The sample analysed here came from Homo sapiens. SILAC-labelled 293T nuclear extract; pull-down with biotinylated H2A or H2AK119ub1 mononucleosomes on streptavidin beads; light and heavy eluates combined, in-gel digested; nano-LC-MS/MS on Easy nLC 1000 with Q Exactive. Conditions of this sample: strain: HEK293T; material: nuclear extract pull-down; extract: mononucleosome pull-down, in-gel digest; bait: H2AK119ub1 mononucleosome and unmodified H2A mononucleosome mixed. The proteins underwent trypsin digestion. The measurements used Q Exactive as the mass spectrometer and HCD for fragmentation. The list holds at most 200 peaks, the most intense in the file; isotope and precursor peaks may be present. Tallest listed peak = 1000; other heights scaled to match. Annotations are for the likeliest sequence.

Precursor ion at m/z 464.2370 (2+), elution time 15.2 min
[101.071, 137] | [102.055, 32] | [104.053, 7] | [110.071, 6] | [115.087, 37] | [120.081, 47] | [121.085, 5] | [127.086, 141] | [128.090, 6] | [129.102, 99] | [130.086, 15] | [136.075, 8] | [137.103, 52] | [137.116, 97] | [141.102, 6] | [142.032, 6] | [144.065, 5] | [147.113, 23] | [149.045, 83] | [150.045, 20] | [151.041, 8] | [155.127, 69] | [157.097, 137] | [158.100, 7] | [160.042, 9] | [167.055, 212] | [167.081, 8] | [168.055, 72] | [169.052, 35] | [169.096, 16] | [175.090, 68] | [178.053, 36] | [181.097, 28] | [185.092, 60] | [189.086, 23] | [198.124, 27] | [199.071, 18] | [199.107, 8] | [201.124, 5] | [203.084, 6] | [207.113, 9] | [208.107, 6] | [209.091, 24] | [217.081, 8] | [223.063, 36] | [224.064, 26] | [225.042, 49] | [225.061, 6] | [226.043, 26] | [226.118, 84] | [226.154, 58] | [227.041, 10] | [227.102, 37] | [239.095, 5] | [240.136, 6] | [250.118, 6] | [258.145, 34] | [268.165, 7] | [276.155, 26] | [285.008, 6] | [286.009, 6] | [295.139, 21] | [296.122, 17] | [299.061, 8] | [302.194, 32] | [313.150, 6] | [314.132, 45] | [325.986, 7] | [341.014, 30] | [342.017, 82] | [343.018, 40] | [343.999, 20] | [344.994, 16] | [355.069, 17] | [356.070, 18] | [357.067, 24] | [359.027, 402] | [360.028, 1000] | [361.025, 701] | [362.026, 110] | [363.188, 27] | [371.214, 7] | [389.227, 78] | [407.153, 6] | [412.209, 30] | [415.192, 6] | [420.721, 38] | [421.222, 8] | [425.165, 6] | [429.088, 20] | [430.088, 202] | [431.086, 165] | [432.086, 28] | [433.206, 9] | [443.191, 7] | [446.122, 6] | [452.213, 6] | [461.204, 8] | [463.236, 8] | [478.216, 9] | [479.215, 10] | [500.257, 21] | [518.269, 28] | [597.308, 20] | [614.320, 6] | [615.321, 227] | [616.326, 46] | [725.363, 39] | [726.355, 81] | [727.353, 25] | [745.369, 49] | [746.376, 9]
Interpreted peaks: 101.071: Imm-Q | 102.055: Imm-E | 120.081: Imm-F | 121.085: Imm-F M+1 | 137.116: y1-H2O | 155.127: y1 | 157.097: a2 | 158.100: a2 M+1 | 167.081: b2-H2O | 185.092: b2 | 295.139: b3-H2O | 296.122: b3-NH3 | 302.194: y2 | 313.150: b3 | 363.188: y6-H2O++ | 371.214: y3-H2O | 389.227: y3 | 412.209: y7-NH3++ | 420.721: y7++ | 421.222: y7++ M+1 | 500.257: y4-H2O | 518.269: y4 | 597.308: y5-H2O | 615.321: y5 | 616.326: y5 M+1 | 725.363: y6-H2O | 726.355: y6-NH3 | 727.353: y6-NH3 M+1
Interpretation: SPQPESFK[Label:13C(6)15N(2)], firm
Elemental formula: C35[13C]6H62N8[15N]2O14
Theoretical neutral mass: 926.4589 Da
Matched intensity: 23%
Bonds covered: 7 of 7
Order not shown by the fragments: none